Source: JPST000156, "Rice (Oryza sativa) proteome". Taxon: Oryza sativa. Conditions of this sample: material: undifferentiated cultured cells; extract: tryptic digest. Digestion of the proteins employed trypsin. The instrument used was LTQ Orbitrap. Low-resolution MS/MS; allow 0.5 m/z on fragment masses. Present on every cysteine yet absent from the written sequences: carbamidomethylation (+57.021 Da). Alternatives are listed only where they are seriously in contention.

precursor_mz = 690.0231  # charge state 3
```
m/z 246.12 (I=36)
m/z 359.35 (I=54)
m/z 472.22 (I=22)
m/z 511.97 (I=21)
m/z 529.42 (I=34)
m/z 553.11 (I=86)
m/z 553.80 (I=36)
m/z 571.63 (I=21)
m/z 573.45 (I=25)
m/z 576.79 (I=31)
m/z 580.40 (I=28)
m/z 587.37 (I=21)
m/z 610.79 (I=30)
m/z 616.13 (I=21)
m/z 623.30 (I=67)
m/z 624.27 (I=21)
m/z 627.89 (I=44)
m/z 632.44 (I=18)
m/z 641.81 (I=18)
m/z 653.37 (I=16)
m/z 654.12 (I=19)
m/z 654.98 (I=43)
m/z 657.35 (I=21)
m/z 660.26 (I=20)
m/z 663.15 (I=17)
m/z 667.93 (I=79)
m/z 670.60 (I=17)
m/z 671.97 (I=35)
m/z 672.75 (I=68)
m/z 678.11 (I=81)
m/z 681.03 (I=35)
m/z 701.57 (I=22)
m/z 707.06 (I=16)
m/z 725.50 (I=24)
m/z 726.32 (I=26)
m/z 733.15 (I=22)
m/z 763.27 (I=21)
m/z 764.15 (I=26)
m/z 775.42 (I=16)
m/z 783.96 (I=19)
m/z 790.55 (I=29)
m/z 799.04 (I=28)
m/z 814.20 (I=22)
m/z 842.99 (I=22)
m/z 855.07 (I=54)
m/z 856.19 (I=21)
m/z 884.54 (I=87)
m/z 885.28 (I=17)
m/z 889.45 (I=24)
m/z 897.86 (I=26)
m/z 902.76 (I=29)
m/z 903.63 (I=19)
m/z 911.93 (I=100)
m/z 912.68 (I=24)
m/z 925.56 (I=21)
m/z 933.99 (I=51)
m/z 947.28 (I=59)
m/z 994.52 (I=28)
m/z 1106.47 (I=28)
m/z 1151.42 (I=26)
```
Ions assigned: y2 = 246.12 | y3 = 359.35 | y4 = 472.22 | y5 = 587.37 | y6 = 701.57 | y11++ = 616.13 | y12++ = 672.75 | b5 = 529.42 | b7 = 725.50 | b12++ = 627.89 | b15++ = 799.04 | b17++ = 911.93
Best hit: KEEAAPVLDDDALNDLLAR
Estimated confidence: 99%
Share of listed intensity explained: 24%
Bonds covered: 9 of 18
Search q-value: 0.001
Measured neutral mass: 2067.047 Da